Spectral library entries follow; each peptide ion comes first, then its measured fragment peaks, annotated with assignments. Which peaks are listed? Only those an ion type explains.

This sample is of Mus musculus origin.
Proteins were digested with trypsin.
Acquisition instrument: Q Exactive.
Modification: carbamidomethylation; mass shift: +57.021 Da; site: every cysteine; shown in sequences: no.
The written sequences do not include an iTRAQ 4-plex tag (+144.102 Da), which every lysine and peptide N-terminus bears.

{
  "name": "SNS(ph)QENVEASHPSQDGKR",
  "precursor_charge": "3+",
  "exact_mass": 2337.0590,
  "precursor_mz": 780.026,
  "mz_values": [102.055, 110.072, 112.087, 145.109, 157.109, 175.119, 197.103, 204.145, 207.088, 214.118, 225.099, 232.142, 235.119, 252.673, 346.184, 415.206, 417.731, 428.179, 457.251, 466.258, 487.310, 504.337, 525.782, 534.787, 543.265, 578.304, 613.819, 619.366, 672.306, 730.396, 747.365, 747.425, 747.702, 757.394, 784.900, 786.350, 816.441, 834.455, 884.329, 885.415, 913.497, 914.485, 931.508, 947.958, 983.393, 1014.459, 1068.567, 1085.499, 1155.601, 1172.524, 1226.634, 1252.496, 1355.676],
  "intensity_values": [6, 100, 2, 8, 1, 13, 8, 1, 1, 2, 4, 5, 6, 9, 8, 14, 1, 2, 2, 23, 4, 44, 6, 4, 11, 4, 1, 2, 9, 2, 6, 2, 10, 6, 4, 18, 2, 10, 8, 12, 9, 8, 81, 4, 4, 8, 2, 8, 4, 5, 4, 2, 2],
  "ion": ["Imm-E", "Imm-H", "Imm-R-NH3", "whole tag", "y1-H2O", "y1", "int SH-CO", "a1", "int SH-H2O", "int NV", "int SH", "b1", "int HP", "y3++", "b2", "b3-H3PO4", "y6++", "int PSQD", "y7-H2O++", "y7++", "y3-NH3", "y3", "y8-H2O++", "y8++", "b4-H3PO4", "y9++", "y10++", "y4", "b5-H3PO4", "y5-NH3", "prec-H3PO4+++", "y5", "prec-H3PO4+++ iso1", "int PSQDGK", "y13++", "b6-H3PO4", "y6-H2O", "y6", "b6", "b7-H3PO4", "y7-H2O", "y7-NH3", "y7", "y16-H3PO4++", "b7", "b8-H3PO4", "y8", "b9-H3PO4", "y9", "b10-H3PO4", "y10", "b10-H2O", "y11"]
}
ID confidence: 0.99

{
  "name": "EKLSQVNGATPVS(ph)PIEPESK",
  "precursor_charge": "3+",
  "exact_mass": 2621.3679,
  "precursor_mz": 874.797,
  "mz_values": [101.071, 102.055, 145.109, 169.134, 172.072, 183.150, 197.128, 209.092, 211.144, 227.103, 274.151, 291.214, 340.187, 364.126, 367.198, 373.738, 378.247, 428.760, 437.766, 487.301, 489.281, 506.776, 507.291, 544.321, 546.347, 556.313, 563.826, 564.320, 572.832, 586.335, 599.839, 604.343, 608.353, 649.869, 658.875, 659.433, 715.374, 728.453, 733.386, 746.466, 846.468, 856.511, 943.522, 973.592, 1012.547, 1087.642, 1111.608, 1144.658, 1208.666, 1215.693, 1298.731],
  "intensity_values": [7, 7, 19, 13, 4, 9, 8, 5, 7, 5, 4, 21, 7, 13, 2, 4, 38, 11, 28, 14, 4, 9, 7, 27, 7, 4, 4, 2, 41, 7, 4, 100, 12, 5, 4, 11, 23, 5, 20, 5, 5, 6, 18, 14, 8, 8, 2, 7, 7, 7, 8],
  "ion": ["Imm-Q", "Imm-E", "whole tag", "int PV-CO", "int NG", "int PI-CO", "int PV", "int EP-H2O", "int PI", "int EP", "b1", "y1", "int PIE", "int PVS(ph)", "y5++", "b4++", "y2", "b5-H2O++", "b5++", "b6++", "y3-H2O", "y8-H3PO4++", "y3", "b7++", "b2", "y9-H3PO4++", "b8-H2O++", "b8-NH3++", "b8++", "y4-H2O", "b9-NH3++", "y4", "b9++", "b10-H2O++", "b10++", "b3", "y5-H2O", "b4-H2O", "y5", "b4", "y6", "b5-H2O", "y7", "b6", "y8-H3PO4", "b7", "y9-H3PO4", "b8", "y10-H3PO4", "b9", "b10-H2O"]
}
ID confidence: 0.99

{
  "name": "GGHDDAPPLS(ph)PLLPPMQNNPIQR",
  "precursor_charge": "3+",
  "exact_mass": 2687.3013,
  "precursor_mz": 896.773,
  "mz_values": [101.071, 104.053, 110.072, 145.109, 167.118, 169.097, 175.119, 183.149, 195.113, 201.106, 211.144, 229.101, 286.152, 303.178, 308.197, 326.153, 349.155, 357.158, 368.216, 378.142, 396.212, 397.681, 454.212, 496.289, 511.240, 513.315, 537.262, 549.280, 585.787, 597.806, 608.255, 610.330, 626.266, 627.355, 642.330, 679.291, 682.298, 697.303, 741.400, 794.356, 852.434, 869.459, 1000.501, 1073.515, 1097.552, 1177.589, 1194.606, 1307.682],
  "intensity_values": [6, 7, 13, 3, 7, 7, 34, 29, 5, 19, 16, 10, 3, 10, 3, 10, 15, 9, 7, 3, 13, 54, 8, 6, 25, 31, 28, 25, 38, 96, 7, 7, 69, 10, 3, 14, 12, 100, 28, 21, 7, 28, 19, 17, 39, 11, 87, 6],
  "ion": ["Imm-Q", "Imm-M", "Imm-H", "whole tag", "int PP-CO", "int AP", "y1", "int PL-CO", "int PP", "int PM-CO", "int PL", "int PM", "y2-NH3", "y2", "int PPL", "int PPM", "b6++", "int PMQ", "a3", "int PLS(ph)", "b3", "b7++", "int PPMQ", "y4-NH3", "b4", "y4", "b10-H3PO4++", "y9++", "b11-H3PO4++", "y10++", "b5-H2O", "y5-NH3", "b5", "y5", "b12-H3PO4++", "b6-H2O", "int PPMQNN", "b6", "y6", "b7", "y7-NH3", "y7", "y8", "b10-H3PO4", "y9", "y10-NH3", "y10", "y11"]
}
ID confidence: 0.99

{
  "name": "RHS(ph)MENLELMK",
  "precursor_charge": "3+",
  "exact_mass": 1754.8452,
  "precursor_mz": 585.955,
  "mz_values": [102.055, 104.053, 110.072, 112.087, 145.109, 200.139, 215.139, 228.135, 243.134, 254.149, 291.215, 319.670, 384.190, 422.256, 438.269, 441.213, 490.200, 497.756, 507.291, 535.340, 562.273, 646.371, 664.383, 767.372, 777.464, 881.417, 1123.541],
  "intensity_values": [17, 6, 27, 4, 33, 4, 9, 4, 15, 48, 95, 36, 29, 96, 11, 100, 27, 15, 13, 63, 5, 21, 30, 3, 6, 25, 5],
  "ion": ["Imm-E", "Imm-M", "Imm-H", "Imm-R-NH3", "whole tag", "int NL-CO", "int LE-CO", "int NL", "int LE", "b3-H3PO4++", "y1", "b4-H3PO4++", "b5-H3PO4++", "y2", "b2", "b6-H3PO4++", "b6++", "b7-H3PO4++", "b3-H3PO4", "y3", "b8-H3PO4++", "y4-H2O", "y4", "b5-H3PO4", "y5", "b6-H3PO4", "b8-H3PO4"]
}
ID confidence: 0.99

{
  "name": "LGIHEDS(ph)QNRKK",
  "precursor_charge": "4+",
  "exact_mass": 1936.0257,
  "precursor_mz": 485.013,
  "mz_values": [101.071, 102.055, 110.072, 112.087, 145.109, 249.099, 258.192, 267.109, 283.182, 291.215, 315.216, 321.210, 347.705, 400.305, 405.219, 408.770, 428.300, 460.520, 460.769, 515.822, 565.361, 573.336, 637.858, 706.387],
  "intensity_values": [3, 9, 100, 2, 10, 2, 2, 2, 11, 8, 11, 2, 2, 24, 4, 1, 32, 25, 14, 12, 4, 18, 32, 4],
  "ion": ["Imm-Q", "Imm-E", "Imm-H", "Imm-R-NH3", "whole tag", "int HE-H2O", "b1", "int HE", "b4++", "y1", "b2", "y5+++", "b5++", "a3", "b6++", "y4-NH3++", "b3", "prec-H3PO4++++", "prec-H3PO4++++ iso1", "y6-H3PO4++", "b4", "y7-H3PO4++", "y8-H3PO4++", "y9-H3PO4++"]
}
ID confidence: 0.99

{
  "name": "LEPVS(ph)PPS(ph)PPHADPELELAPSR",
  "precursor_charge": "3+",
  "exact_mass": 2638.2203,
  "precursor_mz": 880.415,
  "mz_values": [102.055, 110.072, 145.109, 175.119, 230.199, 258.193, 324.131, 326.171, 342.177, 359.203, 359.241, 387.237, 421.184, 430.240, 484.290, 518.236, 543.325, 583.355, 652.379, 667.839, 672.369, 749.432, 764.891, 765.391, 785.451, 799.398, 896.452, 993.533, 1011.547, 1126.571, 1197.611, 1334.657, 1431.709],
  "intensity_values": [11, 34, 31, 21, 5, 14, 3, 3, 8, 9, 5, 39, 3, 12, 9, 9, 15, 4, 25, 3, 3, 3, 11, 12, 12, 3, 8, 4, 100, 17, 11, 8, 9],
  "ion": ["Imm-E", "Imm-H", "whole tag", "y1", "a1", "b1", "int HAD", "int EPV", "y3-NH3", "y3", "a2", "b2", "int PHAD", "y4", "b3", "int PPHAD", "y5", "b4", "b5-H3PO4", "y12++", "y6", "b6-H3PO4", "y14++", "y14++ iso1", "y7", "y15-H3PO4++", "y17-H3PO4++", "y9-H2O", "y9", "y10", "y11", "y12", "y13"]
}
ID confidence: 0.95